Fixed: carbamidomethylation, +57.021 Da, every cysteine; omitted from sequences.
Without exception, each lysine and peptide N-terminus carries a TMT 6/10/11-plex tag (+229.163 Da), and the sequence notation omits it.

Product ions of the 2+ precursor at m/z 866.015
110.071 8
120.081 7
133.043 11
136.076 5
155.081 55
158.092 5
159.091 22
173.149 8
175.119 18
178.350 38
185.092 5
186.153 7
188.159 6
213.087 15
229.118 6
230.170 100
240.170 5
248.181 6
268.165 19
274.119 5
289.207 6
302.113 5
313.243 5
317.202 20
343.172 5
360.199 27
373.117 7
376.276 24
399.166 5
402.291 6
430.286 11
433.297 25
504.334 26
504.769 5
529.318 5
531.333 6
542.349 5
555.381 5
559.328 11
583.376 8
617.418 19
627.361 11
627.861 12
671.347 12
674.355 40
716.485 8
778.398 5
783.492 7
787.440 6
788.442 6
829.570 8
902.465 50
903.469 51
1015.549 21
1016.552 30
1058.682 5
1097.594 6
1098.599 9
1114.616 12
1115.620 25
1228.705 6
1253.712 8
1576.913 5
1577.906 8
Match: SLEDLDLVIAGK 0.99
Modifications: only the fixed ones | Chemical formula: C72[13C]8H137N15[15N]2O24 | Calculated mass: 1730.0231 Da | Intensity explained: 49% | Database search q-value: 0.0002 | Neutral mass: 1730.015 Da | Order not shown by the fragments: none
Fragment ions: intact tag (230.170), a1 (289.207), b1 (317.202), y1 (376.276), a2 (402.291), b2 (430.286), y2 (433.297), y3 (504.334), a3 (531.333), b3 (559.328), y4 (617.418), b4 (674.355), y5 (716.485), b5 (787.440), b5 iso1 (788.442), y6 (829.570), b6 (902.465), b6 iso1 (903.469), b7 (1015.549), b8 (1114.616)

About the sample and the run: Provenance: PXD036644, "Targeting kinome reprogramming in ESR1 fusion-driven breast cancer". Species in the dataset: Homo sapiens and Mus musculus. Recorded for this sample: material: patient-derived xenograft tumor; clinical group: ER-positive breast cancer; fraction: 05. The proteins were cleaved with trypsin. Setup: LTQ Orbitrap, HCD.